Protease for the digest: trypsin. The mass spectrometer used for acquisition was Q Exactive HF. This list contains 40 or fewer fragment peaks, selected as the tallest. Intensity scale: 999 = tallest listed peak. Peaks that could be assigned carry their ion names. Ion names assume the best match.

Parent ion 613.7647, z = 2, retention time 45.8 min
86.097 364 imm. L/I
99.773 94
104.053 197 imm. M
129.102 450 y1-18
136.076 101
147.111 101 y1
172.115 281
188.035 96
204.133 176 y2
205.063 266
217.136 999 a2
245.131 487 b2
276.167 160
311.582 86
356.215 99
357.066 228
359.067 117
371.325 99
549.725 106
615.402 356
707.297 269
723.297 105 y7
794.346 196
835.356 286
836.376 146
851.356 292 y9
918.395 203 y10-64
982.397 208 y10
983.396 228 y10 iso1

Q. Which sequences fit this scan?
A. MLMGAGDEM[Oxidation]AGK
Confidence: high, 95%
Not ruled out: MLM[Oxidation]GAGDEMAGK [very low, 5%]

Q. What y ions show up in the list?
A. y1, y2, y7, y9 and y10.

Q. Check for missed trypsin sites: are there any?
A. There are none.

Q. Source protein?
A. acetate--CoA ligase (BATR1942_12650, A0ABM5M020), residues 309 to 320.

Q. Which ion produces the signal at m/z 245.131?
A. At m/z 245.131: b2, corresponding to the first 2 residues (ML), charge 1+.